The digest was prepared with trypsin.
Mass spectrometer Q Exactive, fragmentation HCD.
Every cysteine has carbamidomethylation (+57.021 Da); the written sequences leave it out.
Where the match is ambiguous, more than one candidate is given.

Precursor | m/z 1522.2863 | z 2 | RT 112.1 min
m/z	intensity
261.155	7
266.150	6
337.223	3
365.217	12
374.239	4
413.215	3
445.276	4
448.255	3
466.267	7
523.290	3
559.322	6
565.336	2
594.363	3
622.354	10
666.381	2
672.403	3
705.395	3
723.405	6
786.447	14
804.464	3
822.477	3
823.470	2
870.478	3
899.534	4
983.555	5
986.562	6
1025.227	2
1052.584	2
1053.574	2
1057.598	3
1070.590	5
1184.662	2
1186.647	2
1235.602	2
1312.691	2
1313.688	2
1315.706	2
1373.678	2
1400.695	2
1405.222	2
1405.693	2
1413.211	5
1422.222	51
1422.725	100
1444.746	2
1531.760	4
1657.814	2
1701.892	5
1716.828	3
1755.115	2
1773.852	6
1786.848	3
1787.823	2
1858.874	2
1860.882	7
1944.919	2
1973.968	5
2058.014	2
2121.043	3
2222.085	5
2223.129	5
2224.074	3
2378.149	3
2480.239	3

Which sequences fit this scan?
{"TVPPAVTGVTFLSGGQSEEEASINLNAINK": "almost certain"}

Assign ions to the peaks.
{"y28^2+ iso1": 1422.725, "y28^2+": 1422.222, "y7": 786.447, "internal-VPPA": 365.217, "b5": 466.267, "y18": 1860.882, "y2": 261.155, "internal-PPA": 266.150, "y5": 559.322, "y9": 986.562, "b8": 723.405, "y17": 1773.852, "y19": 1973.968, "b11": 1070.590, "y28-H2O^2+": 1413.211, "y21": 2222.085, "y4": 445.276, "y14": 1531.760, "y3": 374.239, "y8": 899.534, "y23": 2378.149, "y10": 1057.598, "y6": 672.403, "b8-H2O": 705.395, "b5-H2O": 448.255, "y20": 2121.043, "b9": 822.477, "internal-NLNA": 413.215, "internal-PPAVTG": 523.290, "y16": 1716.828, "b9-H2O": 804.464, "y11": 1186.647, "b7": 666.381, "b11-H2O": 1052.584, "b6": 565.336, "y13": 1444.746, "y27^2+": 1373.678, "b21": 2058.014, "y12": 1315.706}